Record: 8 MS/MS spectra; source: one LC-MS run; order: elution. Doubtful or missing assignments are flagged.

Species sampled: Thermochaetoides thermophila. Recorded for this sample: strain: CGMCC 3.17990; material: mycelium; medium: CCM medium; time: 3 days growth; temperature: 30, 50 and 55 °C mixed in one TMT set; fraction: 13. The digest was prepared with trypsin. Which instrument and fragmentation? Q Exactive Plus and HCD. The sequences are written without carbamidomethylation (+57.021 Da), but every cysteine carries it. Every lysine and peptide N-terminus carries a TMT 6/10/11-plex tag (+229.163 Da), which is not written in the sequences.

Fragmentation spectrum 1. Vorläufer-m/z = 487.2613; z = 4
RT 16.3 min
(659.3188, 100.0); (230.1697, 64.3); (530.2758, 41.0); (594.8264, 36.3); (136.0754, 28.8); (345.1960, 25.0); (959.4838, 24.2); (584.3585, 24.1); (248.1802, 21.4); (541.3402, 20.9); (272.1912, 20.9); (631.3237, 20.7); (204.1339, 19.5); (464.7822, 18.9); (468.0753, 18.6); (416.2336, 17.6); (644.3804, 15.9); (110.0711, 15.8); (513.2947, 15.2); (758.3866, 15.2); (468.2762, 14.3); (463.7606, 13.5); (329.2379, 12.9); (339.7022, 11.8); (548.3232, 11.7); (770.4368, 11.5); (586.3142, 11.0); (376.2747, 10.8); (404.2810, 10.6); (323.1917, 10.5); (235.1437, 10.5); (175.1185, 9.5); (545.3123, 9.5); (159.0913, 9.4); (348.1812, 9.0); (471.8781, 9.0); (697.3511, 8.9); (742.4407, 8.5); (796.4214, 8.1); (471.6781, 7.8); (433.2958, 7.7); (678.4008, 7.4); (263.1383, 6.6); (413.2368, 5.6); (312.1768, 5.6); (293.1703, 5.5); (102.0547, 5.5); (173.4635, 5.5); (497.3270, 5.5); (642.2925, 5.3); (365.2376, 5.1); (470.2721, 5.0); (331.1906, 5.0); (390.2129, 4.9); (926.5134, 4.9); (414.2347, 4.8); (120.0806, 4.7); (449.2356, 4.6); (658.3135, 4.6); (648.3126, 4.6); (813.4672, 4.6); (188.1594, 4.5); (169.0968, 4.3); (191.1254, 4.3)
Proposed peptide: no reliable match

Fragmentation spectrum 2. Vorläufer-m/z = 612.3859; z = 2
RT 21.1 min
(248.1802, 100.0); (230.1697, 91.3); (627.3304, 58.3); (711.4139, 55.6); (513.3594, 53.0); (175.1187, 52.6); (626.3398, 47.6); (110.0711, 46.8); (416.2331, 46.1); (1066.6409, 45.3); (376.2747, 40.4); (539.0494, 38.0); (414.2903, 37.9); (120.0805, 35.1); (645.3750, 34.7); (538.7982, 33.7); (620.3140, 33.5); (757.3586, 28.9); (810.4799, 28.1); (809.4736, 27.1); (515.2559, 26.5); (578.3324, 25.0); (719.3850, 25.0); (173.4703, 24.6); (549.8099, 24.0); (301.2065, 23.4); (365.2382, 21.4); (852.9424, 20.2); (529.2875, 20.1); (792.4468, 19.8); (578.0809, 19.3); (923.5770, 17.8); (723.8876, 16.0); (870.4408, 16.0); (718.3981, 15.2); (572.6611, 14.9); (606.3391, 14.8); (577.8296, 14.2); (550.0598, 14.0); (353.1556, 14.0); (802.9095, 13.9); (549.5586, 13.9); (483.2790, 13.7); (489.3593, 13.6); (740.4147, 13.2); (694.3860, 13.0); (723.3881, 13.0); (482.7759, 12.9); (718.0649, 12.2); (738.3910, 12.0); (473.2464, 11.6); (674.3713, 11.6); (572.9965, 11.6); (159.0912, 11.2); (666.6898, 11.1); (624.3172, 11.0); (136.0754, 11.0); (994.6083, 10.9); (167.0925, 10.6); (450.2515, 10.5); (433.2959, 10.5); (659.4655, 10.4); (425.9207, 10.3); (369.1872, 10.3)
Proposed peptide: ALVPPQLTR (50%); or anything else (50%)
Assigned peaks:
(248.1802, 100.0) (?); (230.1697, 91.3) (whole tag); (627.3304, 58.3) (?); (711.4139, 55.6) (y6); (513.3594, 53.0) (b3); (175.1187, 52.6) (y1); (626.3398, 47.6) (?); (110.0711, 46.8) (?); (416.2331, 46.1) (?); (1066.6409, 45.3) (?); (376.2747, 40.4) (?); (539.0494, 38.0) (?); (414.2903, 37.9) (b2); (120.0805, 35.1) (?); (645.3750, 34.7) (?); (538.7982, 33.7) (?); (620.3140, 33.5) (?); (757.3586, 28.9) (?); (810.4799, 28.1) (y7); (809.4736, 27.1) (?); (515.2559, 26.5) (?); (578.3324, 25.0) (?); (719.3850, 25.0) (?); (173.4703, 24.6) (?); (549.8099, 24.0) (?); (301.2065, 23.4) (b1); (365.2382, 21.4) (?); (852.9424, 20.2) (?); (529.2875, 20.1) (?); (792.4468, 19.8) (?); (578.0809, 19.3) (?); (923.5770, 17.8) (?); (723.8876, 16.0) (?); (870.4408, 16.0) (?); (718.3981, 15.2) (?); (572.6611, 14.9) (?); (606.3391, 14.8) (?); (577.8296, 14.2) (?); (550.0598, 14.0) (?); (353.1556, 14.0) (?); (802.9095, 13.9) (?); (549.5586, 13.9) (?); (483.2790, 13.7) (?); (489.3593, 13.6) (?); (740.4147, 13.2) (?); (694.3860, 13.0) (y6-NH3); (723.3881, 13.0) (?); (482.7759, 12.9) (?); (718.0649, 12.2) (?); (738.3910, 12.0) (?); (473.2464, 11.6) (?); (674.3713, 11.6) (?); (572.9965, 11.6) (?); (159.0912, 11.2) (?); (666.6898, 11.1) (?); (624.3172, 11.0) (?); (136.0754, 11.0) (?); (994.6083, 10.9) (?); (167.0925, 10.6) (?); (450.2515, 10.5) (?); (433.2959, 10.5) (?); (659.4655, 10.4) (?); (425.9207, 10.3) (?); (369.1872, 10.3) (?)

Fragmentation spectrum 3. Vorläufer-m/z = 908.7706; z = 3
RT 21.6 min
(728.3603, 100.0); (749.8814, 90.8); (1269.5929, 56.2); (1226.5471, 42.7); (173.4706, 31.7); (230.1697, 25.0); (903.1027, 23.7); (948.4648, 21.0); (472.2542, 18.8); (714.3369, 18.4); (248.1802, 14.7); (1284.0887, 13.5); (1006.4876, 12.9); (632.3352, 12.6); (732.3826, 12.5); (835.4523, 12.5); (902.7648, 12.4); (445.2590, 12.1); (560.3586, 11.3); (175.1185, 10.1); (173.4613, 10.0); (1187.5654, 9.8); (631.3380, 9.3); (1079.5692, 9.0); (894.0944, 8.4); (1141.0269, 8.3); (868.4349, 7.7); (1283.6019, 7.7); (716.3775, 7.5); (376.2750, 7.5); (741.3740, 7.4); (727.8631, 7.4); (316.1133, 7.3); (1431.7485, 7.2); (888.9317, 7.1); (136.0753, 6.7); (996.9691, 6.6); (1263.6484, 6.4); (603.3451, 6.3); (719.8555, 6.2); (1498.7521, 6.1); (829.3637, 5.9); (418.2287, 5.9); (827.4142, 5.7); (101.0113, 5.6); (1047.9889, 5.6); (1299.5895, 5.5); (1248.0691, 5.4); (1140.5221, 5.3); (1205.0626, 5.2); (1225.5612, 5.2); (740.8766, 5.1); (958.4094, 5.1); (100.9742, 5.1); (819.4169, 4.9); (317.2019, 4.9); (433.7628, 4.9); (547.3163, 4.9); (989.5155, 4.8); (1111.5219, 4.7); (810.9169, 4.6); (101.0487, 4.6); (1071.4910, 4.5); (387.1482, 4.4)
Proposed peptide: not identified

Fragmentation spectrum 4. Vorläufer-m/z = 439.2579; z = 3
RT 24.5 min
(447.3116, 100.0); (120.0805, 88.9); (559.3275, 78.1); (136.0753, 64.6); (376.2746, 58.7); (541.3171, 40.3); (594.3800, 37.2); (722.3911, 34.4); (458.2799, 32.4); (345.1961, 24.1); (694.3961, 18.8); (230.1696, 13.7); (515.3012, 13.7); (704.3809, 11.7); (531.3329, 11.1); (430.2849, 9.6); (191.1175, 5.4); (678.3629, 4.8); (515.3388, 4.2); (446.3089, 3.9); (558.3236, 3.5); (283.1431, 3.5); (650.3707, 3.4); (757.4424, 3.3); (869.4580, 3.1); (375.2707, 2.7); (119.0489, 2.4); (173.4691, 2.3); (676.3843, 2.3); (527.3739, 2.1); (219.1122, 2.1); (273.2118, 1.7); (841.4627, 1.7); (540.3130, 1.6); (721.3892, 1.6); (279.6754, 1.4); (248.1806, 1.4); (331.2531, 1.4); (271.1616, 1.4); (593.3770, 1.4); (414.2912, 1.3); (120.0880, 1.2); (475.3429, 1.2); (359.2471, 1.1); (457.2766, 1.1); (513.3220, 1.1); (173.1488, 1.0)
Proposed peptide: DLTYFAK (95%)
Formula: C57[13C]8H100N10[15N]2O16 | Precursor mass error: -5.4 ppm | Bonds covered: 6 of 6
Assigned peaks:
(447.3116, 100.0) (y2); (120.0805, 88.9) (imm. F); (559.3275, 78.1) (b3); (136.0753, 64.6) (imm. Y); (376.2746, 58.7) (y1); (541.3171, 40.3) (b3-H2O); (594.3800, 37.2) (y3); (722.3911, 34.4) (b4); (458.2799, 32.4) (b2); (345.1961, 24.1) (b1); (694.3961, 18.8) (a4); (230.1696, 13.7) (whole tag); (515.3012, 13.7) (?); (704.3809, 11.7) (b4-H2O); (531.3329, 11.1) (a3); (430.2849, 9.6) (a2); (191.1175, 5.4) (internal-FA-CO); (678.3629, 4.8) (?); (515.3388, 4.2) (?); (446.3089, 3.9) (?); (558.3236, 3.5) (?); (283.1431, 3.5) (?); (650.3707, 3.4) (?); (757.4424, 3.3) (y4); (869.4580, 3.1) (b5); (375.2707, 2.7) (?); (119.0489, 2.4) (?); (173.4691, 2.3) (?); (676.3843, 2.3) (?); (527.3739, 2.1) (?); (219.1122, 2.1) (internal-FA); (273.2118, 1.7) (?); (841.4627, 1.7) (y5-NH3); (540.3130, 1.6) (?); (721.3892, 1.6) (?); (279.6754, 1.4) (?); (248.1806, 1.4) (?); (331.2531, 1.4) (?); (271.1616, 1.4) (?); (593.3770, 1.4) (?); (414.2912, 1.3) (?); (120.0880, 1.2) (?); (475.3429, 1.2) (?); (359.2471, 1.1) (y1-NH3); (457.2766, 1.1) (?); (513.3220, 1.1) (?); (173.1488, 1.0) (?)

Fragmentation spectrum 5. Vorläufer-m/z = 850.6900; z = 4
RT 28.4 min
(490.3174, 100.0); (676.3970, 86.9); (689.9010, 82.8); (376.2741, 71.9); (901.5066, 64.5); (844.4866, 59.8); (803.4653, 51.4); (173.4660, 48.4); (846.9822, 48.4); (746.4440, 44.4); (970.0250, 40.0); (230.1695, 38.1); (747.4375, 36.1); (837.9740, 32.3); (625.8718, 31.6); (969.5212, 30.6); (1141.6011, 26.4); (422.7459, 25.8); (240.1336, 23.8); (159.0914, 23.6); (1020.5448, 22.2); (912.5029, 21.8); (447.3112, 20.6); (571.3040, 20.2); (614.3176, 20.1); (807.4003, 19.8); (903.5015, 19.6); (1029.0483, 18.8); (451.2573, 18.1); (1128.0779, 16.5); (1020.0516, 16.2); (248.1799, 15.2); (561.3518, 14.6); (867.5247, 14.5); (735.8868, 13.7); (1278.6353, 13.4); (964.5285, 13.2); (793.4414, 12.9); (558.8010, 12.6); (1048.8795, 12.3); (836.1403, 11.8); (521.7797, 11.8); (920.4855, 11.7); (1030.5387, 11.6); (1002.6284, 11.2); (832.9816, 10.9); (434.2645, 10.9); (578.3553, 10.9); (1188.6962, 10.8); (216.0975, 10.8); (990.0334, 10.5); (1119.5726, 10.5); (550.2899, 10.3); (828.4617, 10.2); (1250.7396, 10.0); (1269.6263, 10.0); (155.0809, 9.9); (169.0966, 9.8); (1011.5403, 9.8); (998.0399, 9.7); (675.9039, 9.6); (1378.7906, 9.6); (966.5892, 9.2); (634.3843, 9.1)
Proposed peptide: unidentified

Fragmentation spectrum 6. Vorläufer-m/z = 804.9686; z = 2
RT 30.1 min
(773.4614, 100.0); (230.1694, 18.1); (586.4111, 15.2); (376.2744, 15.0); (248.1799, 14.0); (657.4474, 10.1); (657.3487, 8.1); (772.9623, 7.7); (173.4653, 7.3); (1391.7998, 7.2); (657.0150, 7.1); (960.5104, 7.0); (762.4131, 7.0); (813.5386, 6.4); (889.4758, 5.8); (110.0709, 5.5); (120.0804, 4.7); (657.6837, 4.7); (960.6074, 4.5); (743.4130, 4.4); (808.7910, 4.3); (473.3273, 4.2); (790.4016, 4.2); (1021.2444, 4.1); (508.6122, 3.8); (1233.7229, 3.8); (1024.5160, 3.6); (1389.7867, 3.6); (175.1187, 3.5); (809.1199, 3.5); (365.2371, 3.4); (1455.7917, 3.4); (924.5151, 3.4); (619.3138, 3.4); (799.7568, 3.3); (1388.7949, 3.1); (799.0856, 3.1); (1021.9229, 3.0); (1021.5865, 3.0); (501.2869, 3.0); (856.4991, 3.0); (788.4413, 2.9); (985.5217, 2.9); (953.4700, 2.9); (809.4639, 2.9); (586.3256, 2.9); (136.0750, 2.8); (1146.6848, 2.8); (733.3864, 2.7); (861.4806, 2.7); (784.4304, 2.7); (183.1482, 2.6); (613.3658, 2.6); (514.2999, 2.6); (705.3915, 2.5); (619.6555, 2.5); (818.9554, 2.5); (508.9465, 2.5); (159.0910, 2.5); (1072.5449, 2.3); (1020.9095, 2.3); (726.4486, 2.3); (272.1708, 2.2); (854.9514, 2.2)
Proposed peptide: not identified

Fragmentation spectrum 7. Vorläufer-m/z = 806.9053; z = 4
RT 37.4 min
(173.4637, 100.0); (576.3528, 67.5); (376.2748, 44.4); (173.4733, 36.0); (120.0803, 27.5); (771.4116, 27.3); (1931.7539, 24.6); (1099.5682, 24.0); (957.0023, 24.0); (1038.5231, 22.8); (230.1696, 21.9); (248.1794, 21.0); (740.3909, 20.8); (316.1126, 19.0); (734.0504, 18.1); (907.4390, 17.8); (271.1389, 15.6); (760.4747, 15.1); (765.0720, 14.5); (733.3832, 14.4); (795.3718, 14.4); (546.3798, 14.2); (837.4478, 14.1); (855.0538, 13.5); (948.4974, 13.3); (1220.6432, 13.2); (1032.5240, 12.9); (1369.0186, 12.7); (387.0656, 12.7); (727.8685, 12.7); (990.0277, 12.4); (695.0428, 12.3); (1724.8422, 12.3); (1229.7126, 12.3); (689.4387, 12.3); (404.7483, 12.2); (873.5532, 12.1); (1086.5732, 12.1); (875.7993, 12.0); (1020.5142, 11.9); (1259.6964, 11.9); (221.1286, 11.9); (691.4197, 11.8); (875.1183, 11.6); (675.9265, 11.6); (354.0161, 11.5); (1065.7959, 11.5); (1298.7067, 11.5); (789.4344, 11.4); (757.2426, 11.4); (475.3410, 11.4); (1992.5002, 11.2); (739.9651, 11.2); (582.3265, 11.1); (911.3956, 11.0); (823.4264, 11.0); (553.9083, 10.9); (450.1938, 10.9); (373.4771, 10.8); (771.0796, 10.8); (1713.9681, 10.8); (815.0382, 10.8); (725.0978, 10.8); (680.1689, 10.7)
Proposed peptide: no confident match

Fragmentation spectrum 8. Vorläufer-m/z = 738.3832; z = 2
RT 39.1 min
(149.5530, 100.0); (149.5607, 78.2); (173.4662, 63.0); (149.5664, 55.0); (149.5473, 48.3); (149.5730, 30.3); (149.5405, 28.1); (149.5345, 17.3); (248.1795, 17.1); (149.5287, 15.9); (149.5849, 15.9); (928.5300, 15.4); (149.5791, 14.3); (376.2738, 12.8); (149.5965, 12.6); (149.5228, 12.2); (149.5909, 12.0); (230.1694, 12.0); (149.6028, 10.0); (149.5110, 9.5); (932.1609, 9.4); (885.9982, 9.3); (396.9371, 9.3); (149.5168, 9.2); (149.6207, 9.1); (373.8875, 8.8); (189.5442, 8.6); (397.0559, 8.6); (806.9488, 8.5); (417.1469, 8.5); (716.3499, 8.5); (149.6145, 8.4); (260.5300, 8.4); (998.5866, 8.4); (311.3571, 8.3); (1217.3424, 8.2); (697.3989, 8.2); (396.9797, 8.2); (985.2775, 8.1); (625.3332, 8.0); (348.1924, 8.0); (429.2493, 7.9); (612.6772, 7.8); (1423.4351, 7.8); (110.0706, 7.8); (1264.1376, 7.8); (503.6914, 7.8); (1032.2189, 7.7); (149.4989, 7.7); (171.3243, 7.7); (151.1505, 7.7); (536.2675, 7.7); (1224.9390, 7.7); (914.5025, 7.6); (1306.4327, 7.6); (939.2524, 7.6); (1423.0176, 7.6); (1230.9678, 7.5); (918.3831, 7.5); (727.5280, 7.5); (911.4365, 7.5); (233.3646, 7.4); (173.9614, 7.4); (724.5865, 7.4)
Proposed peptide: unassigned